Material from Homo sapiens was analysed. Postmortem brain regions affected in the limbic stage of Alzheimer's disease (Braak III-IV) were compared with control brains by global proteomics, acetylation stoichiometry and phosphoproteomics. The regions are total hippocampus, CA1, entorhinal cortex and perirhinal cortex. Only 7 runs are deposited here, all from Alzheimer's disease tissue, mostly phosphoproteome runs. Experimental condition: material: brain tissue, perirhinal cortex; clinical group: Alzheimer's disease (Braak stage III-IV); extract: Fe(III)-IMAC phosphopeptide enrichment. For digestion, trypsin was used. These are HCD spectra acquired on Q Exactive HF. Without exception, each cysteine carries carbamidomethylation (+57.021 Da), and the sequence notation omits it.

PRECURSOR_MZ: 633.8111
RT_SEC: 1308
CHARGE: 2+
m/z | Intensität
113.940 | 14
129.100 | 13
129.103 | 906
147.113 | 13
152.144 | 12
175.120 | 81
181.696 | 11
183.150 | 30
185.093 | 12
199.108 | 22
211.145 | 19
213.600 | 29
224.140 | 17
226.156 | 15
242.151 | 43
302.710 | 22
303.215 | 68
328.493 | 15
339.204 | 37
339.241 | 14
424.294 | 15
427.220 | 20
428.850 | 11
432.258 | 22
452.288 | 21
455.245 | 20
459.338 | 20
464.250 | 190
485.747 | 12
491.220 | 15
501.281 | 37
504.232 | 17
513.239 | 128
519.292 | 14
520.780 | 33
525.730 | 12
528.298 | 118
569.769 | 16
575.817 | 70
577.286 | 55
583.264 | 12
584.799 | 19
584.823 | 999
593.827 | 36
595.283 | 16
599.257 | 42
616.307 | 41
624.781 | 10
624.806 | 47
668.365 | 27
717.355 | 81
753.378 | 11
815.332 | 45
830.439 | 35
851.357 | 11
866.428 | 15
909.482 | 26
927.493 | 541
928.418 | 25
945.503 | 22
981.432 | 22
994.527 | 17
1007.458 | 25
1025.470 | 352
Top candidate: [Acetyl]-AKPLTDS[Phospho]EKR
Probability: 0.99
Molecular formula: C50H88N15O21P; Calculated mass: 1265.6017 Da; Mass error: +4.7 ppm; Share of listed intensity explained: 69%; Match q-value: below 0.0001; Protein: Glycogen phosphorylase, brain form (PYGB, P11216); Species: Homo sapiens; Observed mass: 1265.608 Da
Ion assignments: y1 175.120; int. PL-CO 183.150; int. PL 211.145; b2-H2O 224.140; int. KP 226.156; b2 242.151; y2 303.215; b3 339.204; int. KPL 339.241; a4 424.294; int. PLTD 427.220; y3 432.258; b4 452.288; y8-H3PO4(2+) 464.250; y4-H3PO4 501.281; y8-H2O(2+) 504.232; y8(2+) 513.239; y9-H3PO4(2+) 528.298; y9(2+) 577.286; precursor-H3PO4(2+) 584.823; y4 599.257; y5-H3PO4 616.307; precursor-H2O(2+) 624.806; b6 668.365; y6-H3PO4 717.355; y6 815.332; y7-H3PO4 830.439; b8-H3PO4 866.428; y8-H3PO4 927.493; y7 928.418; b9-H3PO4 994.527; y8-H2O 1007.458; y8 1025.470